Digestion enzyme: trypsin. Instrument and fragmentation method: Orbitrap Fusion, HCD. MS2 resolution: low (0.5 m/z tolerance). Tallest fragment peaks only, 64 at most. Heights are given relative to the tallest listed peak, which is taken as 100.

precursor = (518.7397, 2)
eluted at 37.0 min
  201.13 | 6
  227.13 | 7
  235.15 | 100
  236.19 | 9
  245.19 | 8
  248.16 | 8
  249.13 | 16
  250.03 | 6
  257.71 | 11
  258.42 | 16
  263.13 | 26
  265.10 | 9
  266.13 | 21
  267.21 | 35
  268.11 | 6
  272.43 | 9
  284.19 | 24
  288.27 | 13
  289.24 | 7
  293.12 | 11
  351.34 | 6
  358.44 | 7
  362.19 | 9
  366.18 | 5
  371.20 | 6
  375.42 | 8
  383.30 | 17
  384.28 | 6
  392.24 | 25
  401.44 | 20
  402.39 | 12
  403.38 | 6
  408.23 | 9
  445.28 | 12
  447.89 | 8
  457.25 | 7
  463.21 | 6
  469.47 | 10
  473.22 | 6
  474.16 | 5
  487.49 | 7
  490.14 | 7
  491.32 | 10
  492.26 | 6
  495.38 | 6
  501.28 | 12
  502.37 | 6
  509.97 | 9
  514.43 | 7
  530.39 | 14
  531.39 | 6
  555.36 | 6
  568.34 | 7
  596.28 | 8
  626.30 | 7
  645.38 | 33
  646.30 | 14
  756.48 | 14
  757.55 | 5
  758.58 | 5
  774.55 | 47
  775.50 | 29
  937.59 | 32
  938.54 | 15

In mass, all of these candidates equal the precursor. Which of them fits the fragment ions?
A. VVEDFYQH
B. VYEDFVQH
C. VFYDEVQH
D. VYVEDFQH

Pick B, VYEDFVQH.

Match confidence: 99%
Fragment matches:
a2 235.15
y6 774.55
y2-NH3 267.21
y5 645.38
y7 937.59
y6 iso1 775.50
b2 263.13
b3 392.24
y2 284.19
y2-H2O or y4^2 266.13
y3 383.30
y7 iso1 938.54
y4 530.39
y5 iso1 646.30
y7^2 469.47
p-H2O^2 509.97
b2-H2O 245.19
y4 iso1 531.39
y3-NH3 366.18